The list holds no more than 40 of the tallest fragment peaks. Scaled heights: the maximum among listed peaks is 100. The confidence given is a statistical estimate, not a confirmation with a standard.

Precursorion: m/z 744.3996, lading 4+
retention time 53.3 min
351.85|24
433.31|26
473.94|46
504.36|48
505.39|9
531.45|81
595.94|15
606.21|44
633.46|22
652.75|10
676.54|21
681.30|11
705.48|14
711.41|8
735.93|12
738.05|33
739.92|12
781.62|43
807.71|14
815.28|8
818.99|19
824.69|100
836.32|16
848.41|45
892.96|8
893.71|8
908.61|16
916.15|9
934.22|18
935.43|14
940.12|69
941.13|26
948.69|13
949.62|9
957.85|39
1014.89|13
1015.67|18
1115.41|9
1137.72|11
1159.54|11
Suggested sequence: [TMT6plex]-K[TMT6plex]DEDDENGPK[TMT6plex]PNSDLEAGK[TMT6plex]
Assignment confidence: high
Modified residues: a TMT 6/10/11-plex tag on the N-terminus, a TMT 6/10/11-plex tag on K1, a TMT 6/10/11-plex tag on K10 and a TMT 6/10/11-plex tag on K19 | Formula: C115[13C]16H212N28[15N]4O45 | Calculated monoisotopic mass: 2973.5702 Da | Explained intensity: 72% | Bonds covered: 13 of 18 | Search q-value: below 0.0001 | Source protein: Sodium channel protein type 2 subunit alpha (Scn2a, B1AWN6)
Peak identities:
351.85|24 b2^2+
433.31|26 y2
473.94|46 b4^2+
504.36|48 y3
505.39|9 y3 isotope
531.45|81 b5^2+
595.94|15 b6^2+ or y13^3+
606.21|44 b10^3+
633.46|22 y4
652.75|10 b7^2+
676.54|21 b12^3+
681.30|11 b8^2+
705.48|14 b13^3+
711.41|8 n/a
735.93|12 n/a
738.05|33 n/a
739.92|12 p-H2O^4+
781.62|43 b15^3+
807.71|14 y11^2+
815.28|8 n/a
818.99|19 n/a
824.69|100 b16^3+
836.32|16 y12^2+
848.41|45 b17^3+
892.96|8 y13^2+
893.71|8 n/a
908.61|16 b10^2+
916.15|9 n/a
934.22|18 n/a
935.43|14 n/a
940.12|69 n/a
941.13|26 n/a
948.69|13 n/a
949.62|9 n/a
957.85|39 y14^2+
1014.89|13 y15^2+
1015.67|18 n/a
1115.41|9 b14^2+
1137.72|11 n/a
1159.54|11 y9

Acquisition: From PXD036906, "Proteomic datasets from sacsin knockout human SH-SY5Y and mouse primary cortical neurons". Source organism: Mus musculus. Cleavage enzyme: trypsin. The experiment used CID for fragmentation. Low-resolution MS/MS; allow 0.5 m/z on fragment masses.